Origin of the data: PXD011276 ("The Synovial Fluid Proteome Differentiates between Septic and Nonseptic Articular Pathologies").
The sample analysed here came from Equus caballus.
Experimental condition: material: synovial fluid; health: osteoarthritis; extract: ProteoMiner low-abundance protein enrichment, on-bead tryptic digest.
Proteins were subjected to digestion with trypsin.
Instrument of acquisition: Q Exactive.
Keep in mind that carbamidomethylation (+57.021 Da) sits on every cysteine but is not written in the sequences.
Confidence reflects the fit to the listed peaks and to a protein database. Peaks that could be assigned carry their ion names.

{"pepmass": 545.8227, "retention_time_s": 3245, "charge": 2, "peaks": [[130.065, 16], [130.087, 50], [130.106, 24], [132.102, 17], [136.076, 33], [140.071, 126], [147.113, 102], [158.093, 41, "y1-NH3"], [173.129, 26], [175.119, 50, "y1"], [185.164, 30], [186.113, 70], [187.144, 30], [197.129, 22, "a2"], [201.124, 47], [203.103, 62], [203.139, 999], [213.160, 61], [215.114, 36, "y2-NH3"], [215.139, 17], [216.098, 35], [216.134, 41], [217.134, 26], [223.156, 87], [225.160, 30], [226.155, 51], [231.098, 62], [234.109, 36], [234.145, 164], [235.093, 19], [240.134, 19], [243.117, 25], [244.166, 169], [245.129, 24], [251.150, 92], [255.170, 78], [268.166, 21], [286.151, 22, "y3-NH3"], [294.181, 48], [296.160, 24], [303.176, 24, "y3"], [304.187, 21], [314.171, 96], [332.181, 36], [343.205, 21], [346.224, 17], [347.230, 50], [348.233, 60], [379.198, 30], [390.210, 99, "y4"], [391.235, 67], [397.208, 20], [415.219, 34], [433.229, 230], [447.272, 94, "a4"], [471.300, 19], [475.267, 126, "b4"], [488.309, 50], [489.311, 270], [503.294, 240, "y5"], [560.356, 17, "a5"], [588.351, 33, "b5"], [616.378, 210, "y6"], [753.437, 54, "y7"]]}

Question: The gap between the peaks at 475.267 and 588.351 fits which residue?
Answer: The gap equals 113.084 and corresponds to leucine or isoleucine (L/I), which has a residue mass of 113.084.

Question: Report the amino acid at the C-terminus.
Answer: Arginine (R).

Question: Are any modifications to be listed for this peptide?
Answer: Reportable modification: yes; cyclisation to pyroglutamate on the N-terminus.

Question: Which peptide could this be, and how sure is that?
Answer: (pyro)-QLLHLLSAGR
Assignment confidence: 99%

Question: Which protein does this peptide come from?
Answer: ADAM metallopeptidase with thrombospondin type 1 motif 13 (ADAMTS13, A0A9L0SAN3), residues 405 to 414.

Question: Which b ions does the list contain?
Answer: b4 and b5.

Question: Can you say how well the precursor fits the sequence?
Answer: The theoretical value, m/z 545.8220, yields a relative error of +1.3 ppm.